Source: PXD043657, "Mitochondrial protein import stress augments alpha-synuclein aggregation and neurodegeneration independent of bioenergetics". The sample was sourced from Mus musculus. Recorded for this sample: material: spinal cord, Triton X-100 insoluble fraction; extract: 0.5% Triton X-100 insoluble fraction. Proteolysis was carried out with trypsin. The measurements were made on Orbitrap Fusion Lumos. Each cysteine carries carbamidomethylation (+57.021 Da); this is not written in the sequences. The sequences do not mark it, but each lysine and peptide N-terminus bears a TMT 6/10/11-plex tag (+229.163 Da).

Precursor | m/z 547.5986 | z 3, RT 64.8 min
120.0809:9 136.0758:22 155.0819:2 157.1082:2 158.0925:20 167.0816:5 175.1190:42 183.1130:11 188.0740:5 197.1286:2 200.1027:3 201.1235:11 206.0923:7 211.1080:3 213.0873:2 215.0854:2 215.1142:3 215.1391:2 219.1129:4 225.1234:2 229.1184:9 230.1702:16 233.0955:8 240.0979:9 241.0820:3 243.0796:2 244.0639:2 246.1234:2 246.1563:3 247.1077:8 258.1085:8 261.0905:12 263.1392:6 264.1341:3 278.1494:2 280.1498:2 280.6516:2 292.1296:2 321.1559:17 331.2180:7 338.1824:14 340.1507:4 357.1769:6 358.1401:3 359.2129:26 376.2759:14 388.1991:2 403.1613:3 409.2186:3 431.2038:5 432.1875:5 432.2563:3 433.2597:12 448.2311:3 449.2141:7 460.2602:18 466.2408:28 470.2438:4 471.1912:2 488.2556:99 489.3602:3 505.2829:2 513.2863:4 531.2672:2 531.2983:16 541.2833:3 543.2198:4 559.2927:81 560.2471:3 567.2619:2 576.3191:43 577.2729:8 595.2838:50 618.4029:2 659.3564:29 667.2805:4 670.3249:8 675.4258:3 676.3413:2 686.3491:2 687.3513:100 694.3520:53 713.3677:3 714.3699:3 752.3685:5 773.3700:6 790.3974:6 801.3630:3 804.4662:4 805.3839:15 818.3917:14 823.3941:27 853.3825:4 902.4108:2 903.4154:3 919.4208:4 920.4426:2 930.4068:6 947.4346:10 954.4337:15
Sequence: EEAQMEVEQYR - high
Modifications: only the fixed ones; Molecular formula: C66[13C]4H110N17[15N]O25S; Error: +1.5 ppm; Share of listed intensity explained: 77%; Cleavages seen: 10 of 10; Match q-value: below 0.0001; Protein match: V-type proton ATPase subunit G 2 (Atp6v1g2, Q9WTT4); Residues: 38-48; Organism: Mus musculus; Precursor neutral mass: 1639.774 Da; Order not shown by the fragments: none
Assigned peaks:
* 175.1190 = y1 +R
* 338.1824 = y2 +Y
* 466.2408 = y3 +Q
* 595.2838 = y4 +E
* 694.3520 = y5 +V
* 823.3941 = y6 +E
* 954.4337 = y7 +M
* 577.2729 = y9 2+ +AQ
* 359.2129 = b1 +E
* 488.2556 = b2 +E
* 559.2927 = b3 +A
* 687.3513 = b4 +Q
* 818.3917 = b5 +M
* 947.4346 = b6 +E
* 157.1082 = y1-H2O
* 158.0925 = y1-NH3
* 321.1559 = y2-NH3
* 448.2311 = y3-H2O
* 449.2141 = y3-NH3
* 676.3413 = y5-H2O
* 805.3839 = y6-H2O
* 470.2438 = b2-H2O
* 541.2833 = b3-H2O
* 670.3249 = b4-NH3
* 801.3630 = b5-NH3
* 930.4068 = b6-NH3
* 331.2180 = a1
* 460.2602 = a2
* 531.2983 = a3
* 659.3564 = a4
* 790.3974 = a5
* 200.1027 = int. AQ
* 201.1235 = int. EV-CO
* 211.1080 = int. EV-H2O
* 229.1184 = int. EV
* 233.0955 = int. ME-CO
* 240.0979 = int. EQ-H2O
* 243.0796 = int. ME-H2O
* 258.1085 = int. EQ
* 261.0905 = int. ME
* 264.1341 = int. QY-CO
* 292.1296 = int. QY
* 357.1769 = int. VEQ
* 136.0758 = immonium Y
* 230.1702 = tag ion